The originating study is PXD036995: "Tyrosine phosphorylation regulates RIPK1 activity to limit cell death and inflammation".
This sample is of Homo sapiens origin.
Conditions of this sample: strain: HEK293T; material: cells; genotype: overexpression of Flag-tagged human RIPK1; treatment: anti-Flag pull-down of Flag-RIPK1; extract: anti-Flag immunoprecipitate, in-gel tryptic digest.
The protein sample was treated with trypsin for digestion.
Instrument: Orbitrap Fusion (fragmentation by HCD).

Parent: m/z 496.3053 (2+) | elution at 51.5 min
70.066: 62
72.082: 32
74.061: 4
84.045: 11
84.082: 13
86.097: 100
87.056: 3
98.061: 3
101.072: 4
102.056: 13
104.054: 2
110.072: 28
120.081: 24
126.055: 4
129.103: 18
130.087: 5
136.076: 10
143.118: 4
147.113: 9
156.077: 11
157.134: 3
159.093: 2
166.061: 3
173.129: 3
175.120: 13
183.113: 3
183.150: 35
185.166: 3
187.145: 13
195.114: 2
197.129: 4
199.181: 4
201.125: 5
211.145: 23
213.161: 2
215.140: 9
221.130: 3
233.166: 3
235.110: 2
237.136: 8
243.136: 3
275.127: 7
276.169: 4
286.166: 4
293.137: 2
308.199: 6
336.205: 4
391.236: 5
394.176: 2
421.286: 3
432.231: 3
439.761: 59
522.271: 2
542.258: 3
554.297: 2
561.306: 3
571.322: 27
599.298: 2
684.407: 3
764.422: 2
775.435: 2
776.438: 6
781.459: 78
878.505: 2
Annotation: 175.120 is y1 +R, 571.322 is y5, 286.166 is y5²⁺, 684.407 is y6 +L, 781.459 is y7 +P, 391.236 is y7²⁺, 439.761 is y8²⁺ +P, 211.145 is b2 +LP, 308.199 is b3 +P, 421.286 is b4 +L, 554.297 is y5-NH3, 183.150 is a2, 195.114 is internal-PP, 70.066 is immonium P, 72.082 is immonium V, 84.045 is immonium E-H2O, 86.097 is immonium L/I, 102.056 is immonium E
Candidates:
1. LPPLPAVER (0.99)
Elemental formula: C46H78N12O12
Theoretical neutral mass: 990.5862 Da
From protein: Double-stranded RNA-binding protein Staufen homolog 1 (STAU1, O95793)
Species: Homo sapiens
Order not fixed by the main ion series: P5-E8